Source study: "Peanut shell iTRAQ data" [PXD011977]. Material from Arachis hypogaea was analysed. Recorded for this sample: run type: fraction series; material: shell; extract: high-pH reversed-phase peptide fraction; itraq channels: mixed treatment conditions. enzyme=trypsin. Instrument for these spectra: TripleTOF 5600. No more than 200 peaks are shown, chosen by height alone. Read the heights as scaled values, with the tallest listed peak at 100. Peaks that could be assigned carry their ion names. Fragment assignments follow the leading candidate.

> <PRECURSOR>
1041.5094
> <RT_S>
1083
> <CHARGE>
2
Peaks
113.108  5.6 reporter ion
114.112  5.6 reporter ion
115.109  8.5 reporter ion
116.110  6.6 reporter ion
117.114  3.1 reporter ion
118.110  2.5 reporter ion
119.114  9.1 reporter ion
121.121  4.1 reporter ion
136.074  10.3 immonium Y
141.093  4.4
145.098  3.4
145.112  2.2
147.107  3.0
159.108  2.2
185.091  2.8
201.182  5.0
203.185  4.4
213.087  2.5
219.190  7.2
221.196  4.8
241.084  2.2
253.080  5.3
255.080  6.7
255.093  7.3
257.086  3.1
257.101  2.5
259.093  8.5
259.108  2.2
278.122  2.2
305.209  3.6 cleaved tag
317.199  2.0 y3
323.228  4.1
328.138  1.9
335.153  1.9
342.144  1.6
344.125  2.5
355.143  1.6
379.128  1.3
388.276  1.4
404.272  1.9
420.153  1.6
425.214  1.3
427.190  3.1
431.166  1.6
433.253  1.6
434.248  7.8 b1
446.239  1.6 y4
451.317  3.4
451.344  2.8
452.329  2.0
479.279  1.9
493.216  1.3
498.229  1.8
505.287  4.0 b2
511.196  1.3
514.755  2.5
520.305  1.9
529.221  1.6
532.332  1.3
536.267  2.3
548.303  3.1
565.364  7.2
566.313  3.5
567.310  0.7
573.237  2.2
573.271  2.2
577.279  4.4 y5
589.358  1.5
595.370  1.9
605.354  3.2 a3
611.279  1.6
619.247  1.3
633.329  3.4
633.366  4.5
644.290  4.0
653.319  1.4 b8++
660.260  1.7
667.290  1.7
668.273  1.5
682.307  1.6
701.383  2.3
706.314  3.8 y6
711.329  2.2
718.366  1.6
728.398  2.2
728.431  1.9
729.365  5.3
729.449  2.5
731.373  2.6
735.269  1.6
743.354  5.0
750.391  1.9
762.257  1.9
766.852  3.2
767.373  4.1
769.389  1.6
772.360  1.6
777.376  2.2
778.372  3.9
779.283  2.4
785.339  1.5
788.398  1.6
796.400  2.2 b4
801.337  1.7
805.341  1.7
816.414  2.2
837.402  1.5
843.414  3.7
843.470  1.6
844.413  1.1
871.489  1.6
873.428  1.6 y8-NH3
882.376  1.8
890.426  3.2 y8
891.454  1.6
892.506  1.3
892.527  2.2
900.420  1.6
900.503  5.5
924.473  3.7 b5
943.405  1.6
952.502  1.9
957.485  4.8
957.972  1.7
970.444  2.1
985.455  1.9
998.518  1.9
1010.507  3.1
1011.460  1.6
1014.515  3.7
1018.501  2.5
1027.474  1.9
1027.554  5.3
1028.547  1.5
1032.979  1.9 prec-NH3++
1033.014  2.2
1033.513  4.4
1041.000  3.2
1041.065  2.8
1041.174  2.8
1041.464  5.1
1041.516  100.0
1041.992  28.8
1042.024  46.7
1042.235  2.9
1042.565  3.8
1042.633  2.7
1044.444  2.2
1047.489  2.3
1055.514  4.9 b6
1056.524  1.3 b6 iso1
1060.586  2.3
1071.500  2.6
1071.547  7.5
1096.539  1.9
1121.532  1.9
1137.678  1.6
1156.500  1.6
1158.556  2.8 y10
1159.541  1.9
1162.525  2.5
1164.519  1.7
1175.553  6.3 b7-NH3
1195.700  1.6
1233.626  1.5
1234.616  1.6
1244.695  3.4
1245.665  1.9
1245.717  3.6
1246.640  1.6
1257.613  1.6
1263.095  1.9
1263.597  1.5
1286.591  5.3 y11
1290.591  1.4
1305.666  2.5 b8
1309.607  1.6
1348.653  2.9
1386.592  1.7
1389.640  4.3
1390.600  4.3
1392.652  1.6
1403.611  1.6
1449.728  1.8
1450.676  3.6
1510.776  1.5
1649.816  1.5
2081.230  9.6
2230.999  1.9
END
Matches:
1. [+304.2054]-EAQYQMHLAEMEAAR (very strong)
Mods: an iTRAQ 8-plex tag on the N-terminus
Calculated mass: 2080.9977 Da
Mass error: +3.1 ppm
Matched intensity: 17%
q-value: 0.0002
Order not shown by the fragments: Q3-Y4, A13-R15